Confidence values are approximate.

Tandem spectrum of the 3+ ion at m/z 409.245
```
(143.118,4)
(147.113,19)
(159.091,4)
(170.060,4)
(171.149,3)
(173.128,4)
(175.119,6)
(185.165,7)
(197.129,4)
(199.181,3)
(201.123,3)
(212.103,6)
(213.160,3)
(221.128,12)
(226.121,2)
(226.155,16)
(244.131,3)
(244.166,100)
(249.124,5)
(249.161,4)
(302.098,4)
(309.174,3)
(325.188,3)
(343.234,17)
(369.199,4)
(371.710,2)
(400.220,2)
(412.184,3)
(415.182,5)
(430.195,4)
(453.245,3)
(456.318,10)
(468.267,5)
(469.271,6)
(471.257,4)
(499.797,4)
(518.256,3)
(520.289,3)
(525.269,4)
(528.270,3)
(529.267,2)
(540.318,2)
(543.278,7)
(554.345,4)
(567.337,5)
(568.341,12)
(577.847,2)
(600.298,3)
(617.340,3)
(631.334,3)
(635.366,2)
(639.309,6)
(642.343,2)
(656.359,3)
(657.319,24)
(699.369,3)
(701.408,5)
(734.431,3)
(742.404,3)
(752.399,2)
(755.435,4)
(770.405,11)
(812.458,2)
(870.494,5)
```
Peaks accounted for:
y1 147.11
int IV-CO 185.17
int VP 197.13
int IV 213.16
y2-H2O 226.16
int KD 244.13
y2 244.17
int DEG 302.10
y3 343.23
int GVKD 400.22
int DEGL 415.18
int KDEG 430.20
b5-H2O 453.25
y4 456.32
b5 471.26
y9^2+ 499.80
y11^2+ 577.85
b6 600.30
b7-H2O 639.31
b7 657.32
b8-H2O 752.40
b8 770.41
y8 870.49
Likeliest peptide: AGVKDEGLIVPK
Assignment confidence: 0.99
PTMs: none
Chemical formula: C55H96N14O17
Monoisotopic mass: 1224.7078 Da
Cleavages seen: 10 of 11
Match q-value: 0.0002
Neutral mass: 1224.713 Da
Order not fixed by the main ion series: G2-V3

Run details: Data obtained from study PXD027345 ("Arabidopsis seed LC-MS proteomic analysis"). Source organism: Arabidopsis thaliana. Conditions of this sample: strain: Columbia-0; material: germinating seeds; genotype: wild type; extract: total protein, chloroform/methanol precipitation, tryptic digest. Proteins were subjected to digestion with trypsin. Fragmentation by HCD; spectra measured on Q Exactive HF.